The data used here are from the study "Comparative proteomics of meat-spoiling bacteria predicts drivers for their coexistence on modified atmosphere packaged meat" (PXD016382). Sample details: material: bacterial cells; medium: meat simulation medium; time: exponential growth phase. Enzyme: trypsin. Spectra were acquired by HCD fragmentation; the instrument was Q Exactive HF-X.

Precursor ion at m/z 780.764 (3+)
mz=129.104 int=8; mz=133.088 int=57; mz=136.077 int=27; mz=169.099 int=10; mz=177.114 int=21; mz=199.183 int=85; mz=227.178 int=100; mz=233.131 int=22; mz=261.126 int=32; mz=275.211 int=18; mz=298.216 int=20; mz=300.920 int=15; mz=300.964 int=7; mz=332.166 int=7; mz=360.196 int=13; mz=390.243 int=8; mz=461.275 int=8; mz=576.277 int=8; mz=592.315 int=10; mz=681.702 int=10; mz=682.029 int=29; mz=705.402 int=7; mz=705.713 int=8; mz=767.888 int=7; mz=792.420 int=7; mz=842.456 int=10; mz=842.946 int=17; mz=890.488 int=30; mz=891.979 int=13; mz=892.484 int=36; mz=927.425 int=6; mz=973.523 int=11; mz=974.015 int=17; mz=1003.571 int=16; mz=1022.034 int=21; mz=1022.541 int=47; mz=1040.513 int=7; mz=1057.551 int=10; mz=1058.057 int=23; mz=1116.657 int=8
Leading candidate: LLAPYVTDTSYLLGQLMADKK, almost certain
Elemental formula: C107H174N24O32S | Theoretical neutral mass: 2339.2447 Da | Share of listed intensity explained: 69% | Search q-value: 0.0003 | Measured neutral mass: 2339.270 Da
Annotation:
- b2, 227.18
- a2, 199.18
- y18^2 M+1, 1022.54
- PY internal, 261.13
- y8, 890.49
- imm. Y, 136.08
- y19^2 M+1, 1058.06
- PY-28 internal, 233.13
- y18^2, 1022.03
- b3, 298.22
- y2, 275.21
- y9, 1003.57
- PYV internal, 360.20
- y16^2, 891.98
- y17^2, 973.52
- y15^2, 842.46
- y19^2, 1057.55
- AP internal, 169.10
- y5, 592.32
- y10, 1116.66
- y4, 461.28
- y3, 390.24
- y1-18, 129.10
- APY internal, 332.17
- y6, 705.40